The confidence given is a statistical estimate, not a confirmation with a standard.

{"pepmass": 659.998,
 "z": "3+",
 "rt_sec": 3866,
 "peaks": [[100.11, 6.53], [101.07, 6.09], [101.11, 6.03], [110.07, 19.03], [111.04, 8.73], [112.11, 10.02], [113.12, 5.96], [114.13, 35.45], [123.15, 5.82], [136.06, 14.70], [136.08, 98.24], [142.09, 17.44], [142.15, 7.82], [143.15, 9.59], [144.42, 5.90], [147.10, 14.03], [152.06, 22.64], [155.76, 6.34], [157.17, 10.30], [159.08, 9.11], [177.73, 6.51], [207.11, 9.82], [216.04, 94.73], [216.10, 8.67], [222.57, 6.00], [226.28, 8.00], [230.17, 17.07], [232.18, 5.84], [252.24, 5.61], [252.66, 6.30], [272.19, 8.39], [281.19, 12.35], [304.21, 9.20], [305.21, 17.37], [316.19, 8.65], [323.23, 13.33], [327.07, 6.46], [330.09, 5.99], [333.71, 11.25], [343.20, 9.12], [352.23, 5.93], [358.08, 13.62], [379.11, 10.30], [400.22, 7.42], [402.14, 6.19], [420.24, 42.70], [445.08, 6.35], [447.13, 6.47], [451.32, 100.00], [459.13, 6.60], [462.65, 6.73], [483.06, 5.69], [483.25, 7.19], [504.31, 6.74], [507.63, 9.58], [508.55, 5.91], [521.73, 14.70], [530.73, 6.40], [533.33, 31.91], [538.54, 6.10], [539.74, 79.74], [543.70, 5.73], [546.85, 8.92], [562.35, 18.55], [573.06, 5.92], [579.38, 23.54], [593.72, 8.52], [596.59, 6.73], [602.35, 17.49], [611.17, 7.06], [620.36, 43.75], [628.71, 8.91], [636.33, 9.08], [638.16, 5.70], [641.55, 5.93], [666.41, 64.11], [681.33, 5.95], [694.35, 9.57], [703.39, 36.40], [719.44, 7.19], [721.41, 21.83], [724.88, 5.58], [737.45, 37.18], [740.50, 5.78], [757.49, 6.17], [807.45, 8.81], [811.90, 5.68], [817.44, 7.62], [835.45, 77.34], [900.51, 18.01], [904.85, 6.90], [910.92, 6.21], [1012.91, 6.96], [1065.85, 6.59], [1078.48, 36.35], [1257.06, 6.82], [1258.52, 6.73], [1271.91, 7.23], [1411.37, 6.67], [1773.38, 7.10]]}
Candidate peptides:
#1 [TMTpro]-DISTNY[Phospho]YASQK[TMTpro]	99%
PTMs: a TMTpro tag on the N-terminus, phosphorylation on Y6 and a TMTpro tag on K11
Calculated mass: 1976.9742 Da
Explained intensity: 55%
Backbone bonds with an ion: 10 of 10
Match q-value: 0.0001
Source protein: Endoplasmin (HSP90B1, P14625)
Protein's organism: Homo sapiens
Fragment annotation: immonium Q at 101.07; immonium Y at 136.08; internal AS at 159.08; immonium Y(ph) at 216.04; internal TN at 216.10; cleaved tag at 305.21; internal NY[Phospho]-28 at 330.09; y3^2+ at 333.71; internal NY[Phospho] at 358.08; b1 at 420.24; y1 at 451.32; internal TNY[Phospho] at 459.13; b2 at 533.33; y2-17 at 562.35; y2 at 579.38; b3-18 at 602.35; b3 at 620.36; y3 at 666.41; b4-18 at 703.39; y4-18 at 719.44; b4 at 721.41; y4 at 737.45; a5 at 807.45; b5-18 at 817.44; b5 at 835.45; y5 at 900.51; b6 at 1078.48

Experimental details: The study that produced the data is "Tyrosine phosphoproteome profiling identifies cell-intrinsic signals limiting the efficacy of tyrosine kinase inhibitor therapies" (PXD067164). Taxon: Homo sapiens. Urea lysis, reduction/alkylation, trypsin digestion, C18 desalting, TMTpro labelling and pooling, anti-phosphotyrosine (4G10, PT-66) immunoprecipitation plus Fe-NTA enrichment; 140-min C18 nanoLC gradient, DDA on Orbitrap Exploris 480. Sample conditions: material: cultured cancer cells; medium: RPMI-1640 with 10% FBS; extract: phosphotyrosine peptide immunoprecipitation then Fe-NTA enrichment. Digestion was done with trypsin. Spectra from Orbitrap Exploris 480, fragmentation method HCD.